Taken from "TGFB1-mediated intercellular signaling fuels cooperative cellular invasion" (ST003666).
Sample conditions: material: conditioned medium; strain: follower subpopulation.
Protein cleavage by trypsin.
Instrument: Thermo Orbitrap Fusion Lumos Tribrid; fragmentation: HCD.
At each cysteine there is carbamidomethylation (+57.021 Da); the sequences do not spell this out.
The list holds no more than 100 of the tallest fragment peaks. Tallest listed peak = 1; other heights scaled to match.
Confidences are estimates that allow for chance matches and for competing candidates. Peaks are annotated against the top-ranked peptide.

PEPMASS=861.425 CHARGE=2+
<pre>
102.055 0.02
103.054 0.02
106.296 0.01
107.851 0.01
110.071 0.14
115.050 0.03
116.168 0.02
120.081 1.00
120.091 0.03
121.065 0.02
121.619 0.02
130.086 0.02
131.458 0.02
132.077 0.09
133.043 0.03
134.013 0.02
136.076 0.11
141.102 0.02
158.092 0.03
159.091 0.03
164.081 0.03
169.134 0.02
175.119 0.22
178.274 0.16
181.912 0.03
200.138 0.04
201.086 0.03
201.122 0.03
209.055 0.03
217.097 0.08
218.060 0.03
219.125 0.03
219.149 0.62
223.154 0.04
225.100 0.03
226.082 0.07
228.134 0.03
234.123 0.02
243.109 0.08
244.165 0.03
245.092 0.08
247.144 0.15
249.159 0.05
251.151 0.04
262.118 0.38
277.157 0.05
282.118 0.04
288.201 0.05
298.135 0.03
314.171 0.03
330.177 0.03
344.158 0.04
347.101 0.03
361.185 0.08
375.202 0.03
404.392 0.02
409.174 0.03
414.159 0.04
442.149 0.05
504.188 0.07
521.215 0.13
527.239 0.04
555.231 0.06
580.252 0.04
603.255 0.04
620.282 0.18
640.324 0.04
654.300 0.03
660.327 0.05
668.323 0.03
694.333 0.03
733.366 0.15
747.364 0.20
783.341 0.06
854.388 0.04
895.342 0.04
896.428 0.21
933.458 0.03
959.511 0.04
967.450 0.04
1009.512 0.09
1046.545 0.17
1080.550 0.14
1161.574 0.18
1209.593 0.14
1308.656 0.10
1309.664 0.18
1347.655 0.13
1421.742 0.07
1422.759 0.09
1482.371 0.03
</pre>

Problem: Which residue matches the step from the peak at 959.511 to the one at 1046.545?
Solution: Gap: 87.034 | Match: serine (S) | Residue mass: 87.032

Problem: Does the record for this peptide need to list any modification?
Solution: No modification to report.

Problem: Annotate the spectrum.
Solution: 102.055 = E immonium; 120.081 = F immonium; 158.092 = y1-NH3; 159.091 = W immonium; 175.119 = y1; 234.123 = a2; 245.092 = b2-NH3; 262.118 = b2; 288.201 = y2; 375.202 = b3; 660.327 = y5; 747.364 = y6; 959.511 = y8; 1046.545 = y9; 1161.574 = y10; 1347.655 = y11

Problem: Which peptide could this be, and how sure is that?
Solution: FNIWDSVLSNEEIR
Chance of being right: 0.99

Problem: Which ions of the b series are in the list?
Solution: b2 and b3.

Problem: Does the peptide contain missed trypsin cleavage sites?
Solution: No missed cleavages.